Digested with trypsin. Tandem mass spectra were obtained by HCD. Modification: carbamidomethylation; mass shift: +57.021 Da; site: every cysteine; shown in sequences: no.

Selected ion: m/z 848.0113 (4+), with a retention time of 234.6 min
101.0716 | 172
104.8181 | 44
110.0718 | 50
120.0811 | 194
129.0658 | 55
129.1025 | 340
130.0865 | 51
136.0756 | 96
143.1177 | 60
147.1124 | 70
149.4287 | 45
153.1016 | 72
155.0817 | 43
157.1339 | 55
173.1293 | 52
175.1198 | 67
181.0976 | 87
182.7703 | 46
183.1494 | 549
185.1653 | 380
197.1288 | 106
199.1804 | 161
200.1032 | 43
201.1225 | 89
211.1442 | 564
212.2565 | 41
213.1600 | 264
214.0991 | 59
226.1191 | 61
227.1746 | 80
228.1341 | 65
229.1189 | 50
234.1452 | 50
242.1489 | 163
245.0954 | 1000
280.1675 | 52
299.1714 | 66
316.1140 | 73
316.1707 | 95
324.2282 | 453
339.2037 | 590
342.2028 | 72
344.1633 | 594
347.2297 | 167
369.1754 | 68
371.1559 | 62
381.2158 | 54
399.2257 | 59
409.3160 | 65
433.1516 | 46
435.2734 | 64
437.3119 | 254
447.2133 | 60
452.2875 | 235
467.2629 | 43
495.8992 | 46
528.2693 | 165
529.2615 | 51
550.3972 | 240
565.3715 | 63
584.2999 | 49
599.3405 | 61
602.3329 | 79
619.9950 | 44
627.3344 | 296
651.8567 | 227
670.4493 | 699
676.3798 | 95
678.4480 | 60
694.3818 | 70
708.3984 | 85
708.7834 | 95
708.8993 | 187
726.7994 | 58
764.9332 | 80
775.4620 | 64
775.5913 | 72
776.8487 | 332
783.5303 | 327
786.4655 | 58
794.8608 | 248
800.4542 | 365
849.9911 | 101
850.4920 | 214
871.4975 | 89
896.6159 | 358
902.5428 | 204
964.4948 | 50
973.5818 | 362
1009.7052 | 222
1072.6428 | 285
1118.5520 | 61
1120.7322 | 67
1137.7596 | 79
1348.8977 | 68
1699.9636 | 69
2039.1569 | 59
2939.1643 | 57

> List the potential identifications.
LVEEGVPKEHLALLAVPM(+15.99)VPLQIILPLIISK (confident, 99%)

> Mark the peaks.
imm. Q = 101.0716 | imm. H = 110.0718 | y1-H2O = 129.1025 | y1-NH3 = 130.0865 | y1 = 147.1124 | a2 = 185.1653 | b2 = 213.1600 | y2 = 234.1452 | int(EEG) = 316.1140 | int(ILP) = 324.2282 | int(PLQ) = 339.2037 | b3 = 342.2028 | int(VPM(+15.99)) = 344.1633 | y3 = 347.2297 | int(HLAL) = 435.2734 | int(IILP) = 437.3119 | int(PLQI) = 452.2875 | b5 = 528.2693 | int(PLQII) = 565.3715 | b17+++ = 599.3405 | b6 = 627.3344 | b12++ = 651.8567 | y6 = 670.4493 | int(PKEHLA) = 676.3798 | b13++ = 708.3984 | b14++ = 764.9332 | y7 = 783.5303 | b15++ = 800.4542 | b16++ = 849.9911 | y8 = 896.6159 | b9-NH3 = 964.4948 | y9 = 1009.7052 | y10-NH3 = 1120.7322 | y10 = 1137.7596

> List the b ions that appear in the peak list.
b2, b3, b5, b6, b12, b13, b14, b15, b16 and b17.

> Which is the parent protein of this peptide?
Acetyl-coenzyme A transporter 1 (SLC33A1, O00400), residues 335 to 365.